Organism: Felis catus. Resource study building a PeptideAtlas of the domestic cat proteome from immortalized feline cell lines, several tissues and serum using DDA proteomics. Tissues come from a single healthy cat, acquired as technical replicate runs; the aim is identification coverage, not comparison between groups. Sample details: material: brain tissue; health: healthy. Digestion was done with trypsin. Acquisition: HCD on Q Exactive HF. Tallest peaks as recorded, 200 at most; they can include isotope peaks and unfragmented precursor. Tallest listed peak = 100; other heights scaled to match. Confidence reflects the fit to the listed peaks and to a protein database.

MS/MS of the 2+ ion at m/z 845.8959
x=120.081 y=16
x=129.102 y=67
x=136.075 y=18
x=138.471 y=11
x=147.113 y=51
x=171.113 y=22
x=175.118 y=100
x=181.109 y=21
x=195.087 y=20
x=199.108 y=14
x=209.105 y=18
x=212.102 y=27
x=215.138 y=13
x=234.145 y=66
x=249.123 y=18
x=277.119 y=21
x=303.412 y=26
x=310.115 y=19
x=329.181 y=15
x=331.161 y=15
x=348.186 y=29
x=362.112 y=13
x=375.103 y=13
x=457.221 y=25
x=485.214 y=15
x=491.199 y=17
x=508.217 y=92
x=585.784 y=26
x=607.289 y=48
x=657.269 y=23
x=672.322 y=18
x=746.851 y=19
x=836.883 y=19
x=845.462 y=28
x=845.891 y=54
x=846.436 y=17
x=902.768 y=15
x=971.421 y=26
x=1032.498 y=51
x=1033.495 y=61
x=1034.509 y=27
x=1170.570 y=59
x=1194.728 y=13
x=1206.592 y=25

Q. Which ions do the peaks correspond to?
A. 120.081 imm(F) | 129.102 y1-H2O | 147.113 y1 | 181.109 int AH-CO | 195.087 int HG | 209.105 int AH | 215.138 int TI | 234.145 y2 | 249.123 a2 | 277.119 b2 | 310.115 int HGD | 329.181 int NTI | 331.161 y3-NH3 | 348.186 y3 | 362.112 int C[Carbamidomethyl]NS | 457.221 a4 | 485.214 b4 | 491.199 y4-NH3 | 508.217 y4 | 607.289 y5 | 657.269 b6 | 672.322 y12^2 | 836.883 precursor-H2O^2 | 845.891 precursor^2 | 971.421 b9 | 1206.592 y11

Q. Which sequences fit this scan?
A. FEAHGDVNTIVC[Carbamidomethyl]NSK
How sure: 99%
Competing matches: none

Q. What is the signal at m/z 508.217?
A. Ion: y4. m/z: 508.217. Corresponds to the last 4 residues (CNSK), charge 1+.

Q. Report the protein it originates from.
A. Galectin (LGALS1, A0ABI8A295), residues 115 to 129.